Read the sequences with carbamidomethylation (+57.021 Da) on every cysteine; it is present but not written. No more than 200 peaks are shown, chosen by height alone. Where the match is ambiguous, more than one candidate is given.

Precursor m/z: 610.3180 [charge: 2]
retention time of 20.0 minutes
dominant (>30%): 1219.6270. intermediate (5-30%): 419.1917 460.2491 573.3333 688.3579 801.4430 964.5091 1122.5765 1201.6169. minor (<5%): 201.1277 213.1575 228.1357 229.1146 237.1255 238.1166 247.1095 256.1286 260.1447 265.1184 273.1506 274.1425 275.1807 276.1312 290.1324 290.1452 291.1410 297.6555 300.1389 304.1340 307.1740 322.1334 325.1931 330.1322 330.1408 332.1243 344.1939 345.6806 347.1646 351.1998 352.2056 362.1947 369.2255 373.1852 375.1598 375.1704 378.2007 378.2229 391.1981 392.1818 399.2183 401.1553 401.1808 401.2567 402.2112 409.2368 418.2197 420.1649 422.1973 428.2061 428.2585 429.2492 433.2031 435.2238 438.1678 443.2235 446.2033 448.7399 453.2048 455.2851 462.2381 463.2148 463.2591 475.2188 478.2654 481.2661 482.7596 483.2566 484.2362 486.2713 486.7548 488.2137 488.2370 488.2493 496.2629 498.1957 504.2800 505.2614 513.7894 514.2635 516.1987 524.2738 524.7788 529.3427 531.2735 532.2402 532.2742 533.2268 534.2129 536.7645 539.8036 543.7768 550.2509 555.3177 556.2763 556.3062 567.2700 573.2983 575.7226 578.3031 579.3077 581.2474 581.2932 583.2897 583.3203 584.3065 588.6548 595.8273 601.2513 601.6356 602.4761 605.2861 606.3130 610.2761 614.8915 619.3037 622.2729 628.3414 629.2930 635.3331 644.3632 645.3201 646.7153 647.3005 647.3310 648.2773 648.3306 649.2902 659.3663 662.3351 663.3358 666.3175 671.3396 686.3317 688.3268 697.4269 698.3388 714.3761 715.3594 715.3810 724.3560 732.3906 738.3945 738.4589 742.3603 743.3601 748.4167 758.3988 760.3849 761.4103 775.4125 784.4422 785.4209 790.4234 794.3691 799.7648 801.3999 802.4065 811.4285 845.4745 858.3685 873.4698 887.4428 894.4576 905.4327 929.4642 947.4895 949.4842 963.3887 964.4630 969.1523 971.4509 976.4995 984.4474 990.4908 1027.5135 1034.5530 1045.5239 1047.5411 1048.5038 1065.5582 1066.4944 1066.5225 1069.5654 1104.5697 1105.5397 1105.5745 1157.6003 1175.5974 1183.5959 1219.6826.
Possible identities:
#1 PGTYLDILGDR | near certain, 99%
Mods: none; Backbone bonds with an ion: 10 of 10; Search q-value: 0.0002; Precursor neutral mass: 1218.621 Da
Peak labels:
228.1357: a(3)+
238.1166: b(3)-H2O+
256.1286: b(3)+
265.1184: int TY
290.1452: y(2)+
330.1408: y(3)-NH3+
347.1646: y(3)+
378.2007: int TYL
391.1981: a(4)+
392.1818: int YLD
401.1808: b(4)-H2O+
419.1917: b(4)+
435.2238: int GTYL
443.2235: y(4)-NH3+
455.2851: int LDIL
460.2491: y(4)+
482.7596: y(8)++
504.2800: a(5)+
505.2614: int YLDI
514.2635: b(5)-H2O+
524.2738: y(9)-H2O++
532.2742: b(5)+
555.3177: y(5)-H2O+
556.3062: y(5)-NH3+
573.3333: y(5)+
619.3037: a(6)+
629.2930: b(6)-H2O+
647.3005: b(6)+
671.3396: y(6)-NH3+
688.3579: y(6)+
732.3906: a(7)+
760.3849: b(7)+
801.4430: y(7)+
845.4745: a(8)+
873.4698: b(8)+
947.4895: y(8)-NH3+
964.5091: y(8)+
1027.5135: b(10)-H2O+
1045.5239: b(10)+
1047.5411: y(9)-H2O+
1065.5582: y(9)+
1104.5697: y(10)-H2O+
1105.5397: y(10)-NH3+
1105.5745: y(10)-H2O+ 13C
1122.5765: y(10)+
1219.6270: precursor+

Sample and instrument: This one is from Akkermansia muciniphila ATCC BAA-835. Recorded for this sample: strain: ATCC BAA-835; treatment: monoculture; medium: BHI base medium; material: cell pellet; time: 24 h. The digesting enzyme was trypsin. Instrument: timsTOF Pro.